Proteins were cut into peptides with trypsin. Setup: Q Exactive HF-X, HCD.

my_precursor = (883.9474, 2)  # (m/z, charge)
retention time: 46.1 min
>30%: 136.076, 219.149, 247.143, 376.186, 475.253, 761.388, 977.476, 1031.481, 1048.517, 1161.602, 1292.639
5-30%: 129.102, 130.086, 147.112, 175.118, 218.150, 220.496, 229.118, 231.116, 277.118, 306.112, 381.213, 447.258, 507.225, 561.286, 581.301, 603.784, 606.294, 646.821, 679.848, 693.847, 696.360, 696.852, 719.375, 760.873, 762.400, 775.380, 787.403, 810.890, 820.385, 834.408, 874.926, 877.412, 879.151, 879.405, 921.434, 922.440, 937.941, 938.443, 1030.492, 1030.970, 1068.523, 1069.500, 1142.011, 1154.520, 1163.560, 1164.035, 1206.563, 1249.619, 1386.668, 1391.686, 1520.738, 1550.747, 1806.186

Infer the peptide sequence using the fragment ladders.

Charge 2+ and m/z 883.9474 put the neutral mass of the precursor at 1765.880 Da.

Reading from the C-terminal end, the y series starts at water plus a proton (19.018):
y1 147.112: +128.094 = K
y2 218.150: +71.038 = A
y3 381.213: +163.063 = Y
y ion 977.476: +596.263 = a stretch that the mass alone does not identify
y ion 1048.517: +71.041 = A
y ion 1161.602: +113.085 = L/I
y ion 1292.639: +131.037 = M
y ion 1520.738: +228.099 = maybe D + L/I, or E + V, or M + P, or N + N; order not shown
MH+ exceeds the last y ion by 246.15, corresponding to maybe F + V; order not shown

b ladder from the N-terminus, baseline proton = 1.007:
b2 247.143: +246.136 = maybe F + V; order not shown
b3 376.186: +129.043 = E
b4 475.253: +99.067 = V
b5 606.294: +131.041 = M
b6 719.375: +113.081 = L/I
b ion 1249.619: +530.244 = a stretch that the mass alone does not identify
b ion 1386.668: +137.049 = H
Step from the last b ion to MH+ less water: 362.21 = a stretch that the mass alone does not identify

Given the precursor mass, the b ion at 1249.619 and the y ion at 977.476 break bonds that are 459.20 apart: a stretch that the mass alone does not identify

So far the sequence reads <gap 246.136>EVMLA<gap 459.20>HYAK, with masses in place of the unread parts. L is written for L/I.

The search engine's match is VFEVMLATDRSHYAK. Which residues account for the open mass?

- VF: calculated 246.137, observed 246.136
- TDRS: calculated 459.208, observed 459.20
Total: 1765.882 Da calculated, 1765.880 Da from the precursor.

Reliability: 99%
Peak labels:
147.11: y1
218.15: y2
381.21: y3
977.48: y8
1048.52: y9
1161.60: y10
581.30: y10^2+
1292.64: y11
646.82: y11^2+
1391.69: y12
696.36: y12^2+
1520.74: y13
760.87: y13^2+
834.41: y14^2+
247.14: b2
376.19: b3
475.25: b4
606.29: b5
719.38: b6
1249.62: b11
1386.67: b12
693.85: b12^2+
775.38: b13^2+
810.89: b14^2+
129.10: y1-18
130.09: y1-17
1030.49: y9-18
1031.48: y9-17
219.15: a2
447.26: a4
874.93: precursor-18^2+
229.12: int. EV
231.12: int. VM
277.12: int. FE
507.23: int. FEVM
136.08: imm(Y)